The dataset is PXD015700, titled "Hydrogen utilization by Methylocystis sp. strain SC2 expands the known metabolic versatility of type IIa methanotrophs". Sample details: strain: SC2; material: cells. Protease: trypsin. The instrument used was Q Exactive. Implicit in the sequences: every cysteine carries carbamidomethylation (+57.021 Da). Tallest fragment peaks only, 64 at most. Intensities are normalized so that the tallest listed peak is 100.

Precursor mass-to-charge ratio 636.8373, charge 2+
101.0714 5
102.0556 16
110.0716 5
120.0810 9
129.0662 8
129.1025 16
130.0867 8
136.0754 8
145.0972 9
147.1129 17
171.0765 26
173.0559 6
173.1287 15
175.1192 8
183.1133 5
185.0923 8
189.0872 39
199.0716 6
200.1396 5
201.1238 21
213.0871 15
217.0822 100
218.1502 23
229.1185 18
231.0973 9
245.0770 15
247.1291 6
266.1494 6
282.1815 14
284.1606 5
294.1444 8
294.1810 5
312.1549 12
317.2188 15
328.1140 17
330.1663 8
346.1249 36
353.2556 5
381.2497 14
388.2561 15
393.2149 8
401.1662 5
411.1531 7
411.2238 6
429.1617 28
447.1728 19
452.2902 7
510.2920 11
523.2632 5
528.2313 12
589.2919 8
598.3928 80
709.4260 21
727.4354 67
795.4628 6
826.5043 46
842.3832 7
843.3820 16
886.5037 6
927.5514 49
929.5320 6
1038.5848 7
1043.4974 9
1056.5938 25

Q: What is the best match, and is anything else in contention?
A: TDETVEPLAVAK - 0.99

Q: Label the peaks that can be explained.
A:
102.0556: imm(E)
129.1025: y1-H2O
130.0867: y1-NH3
147.1129: y1
189.0872: a2
199.0716: b2-H2O
200.1396: y2-H2O
201.1238: y2-NH3
213.0871: ET-H2O internal
217.0822: b2
218.1502: y2
229.1185: VE internal
231.0973: ET internal
245.0770: DE internal
282.1815: PLA internal
312.1549: ETV-H2O internal
317.2188: y3
328.1140: b3-H2O
330.1663: ETV internal
346.1249: b3
381.2497: PLAV internal
388.2561: y4
411.2238: EPLA internal
429.1617: b4-H2O
447.1728: b4
452.2902: PLAVA internal
528.2313: b5-H2O
598.3928: y6
709.4260: y7-H2O
727.4354: y7
826.5043: y8
927.5514: y9
1038.5848: y10-H2O
1056.5938: y10